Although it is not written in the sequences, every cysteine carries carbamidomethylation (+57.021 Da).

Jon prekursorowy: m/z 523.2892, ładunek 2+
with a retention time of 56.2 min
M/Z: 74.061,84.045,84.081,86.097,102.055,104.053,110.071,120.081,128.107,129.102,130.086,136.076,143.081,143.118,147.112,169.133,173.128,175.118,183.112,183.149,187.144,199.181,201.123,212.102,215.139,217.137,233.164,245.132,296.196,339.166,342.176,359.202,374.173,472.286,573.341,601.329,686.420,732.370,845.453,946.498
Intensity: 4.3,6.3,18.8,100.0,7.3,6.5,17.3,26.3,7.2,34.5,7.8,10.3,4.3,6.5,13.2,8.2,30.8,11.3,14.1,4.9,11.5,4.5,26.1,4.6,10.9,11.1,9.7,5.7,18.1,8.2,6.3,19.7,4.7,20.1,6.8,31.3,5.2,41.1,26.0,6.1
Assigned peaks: 175.118 [y1], 359.202 [y3], 472.286 [y4], 601.329 [y5], 732.370 [y6], 845.453 [y7], 946.498 [y8], 201.123 [b2], 342.176 [y3-NH3], 183.112 [b2-H2O], 296.196 [b3-H2O], 173.128 [a2], 187.144 [int(TL-CO)], 215.139 [int(TL)], 217.137 [int(LM-CO)], 245.132 [int(LM)], 374.173 [int(LME)], 74.061 [immonium T], 84.045 [immonium E-H2O], 86.097 [immonium L/I], 102.055 [immonium E], 104.053 [immonium M]
Call: VTLMEIPSR
Posterior probability: 0.99
Lower-ranked matches: none found
Mass error: +0.1 ppm
Explained intensity: 68%
Bonds covered: 7 of 8
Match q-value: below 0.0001
Protein's organism: Nasonia vitripennis
Neutral mass: 1044.564 Da

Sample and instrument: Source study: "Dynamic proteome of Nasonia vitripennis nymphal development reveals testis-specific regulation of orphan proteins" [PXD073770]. Taxon: Nasonia vitripennis. The proteins were cleaved with trypsin. The measurements were made on Q Exactive HF.